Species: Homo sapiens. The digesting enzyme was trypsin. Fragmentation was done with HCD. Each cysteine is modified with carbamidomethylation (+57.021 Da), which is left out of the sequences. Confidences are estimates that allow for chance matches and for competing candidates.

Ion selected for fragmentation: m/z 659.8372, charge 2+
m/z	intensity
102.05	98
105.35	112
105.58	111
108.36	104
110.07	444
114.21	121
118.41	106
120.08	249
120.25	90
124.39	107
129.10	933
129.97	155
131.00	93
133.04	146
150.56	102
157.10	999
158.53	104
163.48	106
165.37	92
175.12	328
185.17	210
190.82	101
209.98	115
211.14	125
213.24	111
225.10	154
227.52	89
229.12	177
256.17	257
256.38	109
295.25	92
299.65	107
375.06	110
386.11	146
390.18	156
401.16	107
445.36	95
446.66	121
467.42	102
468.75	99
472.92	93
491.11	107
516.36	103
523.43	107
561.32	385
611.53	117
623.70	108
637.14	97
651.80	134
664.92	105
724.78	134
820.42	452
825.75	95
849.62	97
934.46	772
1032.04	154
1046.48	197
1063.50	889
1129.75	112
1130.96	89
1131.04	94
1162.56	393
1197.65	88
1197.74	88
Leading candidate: [+43.0058]-LVENCVCLLR
ID confidence: 99%
Molecular formula: C54H95N17O17S2 | Precursor mass error: +4.9 ppm | Intensity explained: 49% | Source protein: Catenin delta-1 (CTNND1, O60716) | Residues: 575-584 | Species: Homo sapiens | Neutral mass: 1317.660 Da | Order taken from the database: C5-V6, C7-L9
Assigned peaks:
175.12	y1 +R
561.32	y4 +CLL
820.42	y6 +CV
934.46	y7 +N
1063.50	y8 +E
1162.56	y9 +V
157.10	b1 +[+43.0058]-L
256.17	b2 +V
1046.48	y8-NH3
129.10	a1
229.12	VE internal
102.05	immonium E
133.04	immonium C(cam)